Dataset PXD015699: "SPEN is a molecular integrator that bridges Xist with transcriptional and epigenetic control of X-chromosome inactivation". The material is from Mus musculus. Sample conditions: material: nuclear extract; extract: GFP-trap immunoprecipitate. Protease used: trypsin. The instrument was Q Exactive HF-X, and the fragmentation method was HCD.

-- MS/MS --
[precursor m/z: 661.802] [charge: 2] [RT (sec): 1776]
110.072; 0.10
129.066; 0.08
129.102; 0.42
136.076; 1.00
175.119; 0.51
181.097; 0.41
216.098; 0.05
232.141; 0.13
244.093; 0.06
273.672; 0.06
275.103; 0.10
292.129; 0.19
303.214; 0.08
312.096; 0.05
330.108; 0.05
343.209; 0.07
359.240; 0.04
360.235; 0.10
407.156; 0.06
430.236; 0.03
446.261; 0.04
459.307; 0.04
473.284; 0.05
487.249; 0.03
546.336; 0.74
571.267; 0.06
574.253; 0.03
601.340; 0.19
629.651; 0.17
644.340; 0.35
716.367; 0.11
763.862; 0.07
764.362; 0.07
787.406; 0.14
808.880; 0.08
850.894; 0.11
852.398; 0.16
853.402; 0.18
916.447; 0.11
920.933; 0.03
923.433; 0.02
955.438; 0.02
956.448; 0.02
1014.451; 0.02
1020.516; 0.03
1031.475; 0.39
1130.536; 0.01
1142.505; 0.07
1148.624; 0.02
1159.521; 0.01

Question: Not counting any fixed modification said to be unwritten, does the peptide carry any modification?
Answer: Modifications to report: none.

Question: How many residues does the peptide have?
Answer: A total of 11 residues.

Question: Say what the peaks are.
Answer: 175.119 = y1 +R; 359.240 = y3 +AL; 473.284 = y4 +N; 601.340 = y5 +Q; 716.367 = y6 +D; 787.406 = y7 +A; 916.447 = y8 +E; 1031.475 = y9 +D; 292.129 = b2 +YQ; 407.156 = b3 +D; 1014.451 = y9-NH3; 1142.505 = y10-NH3; 571.267 = y10-H2O++; 275.103 = b2-NH3; 216.098 = int(QD-CO); 244.093 = int(QD); 136.076 = Imm-Y

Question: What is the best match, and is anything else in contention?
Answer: YQDEADQNALR, 0.99

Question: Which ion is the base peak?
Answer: The peak at m/z 136.076 is assigned to Imm-Y, which represents the immonium ion of tyrosine.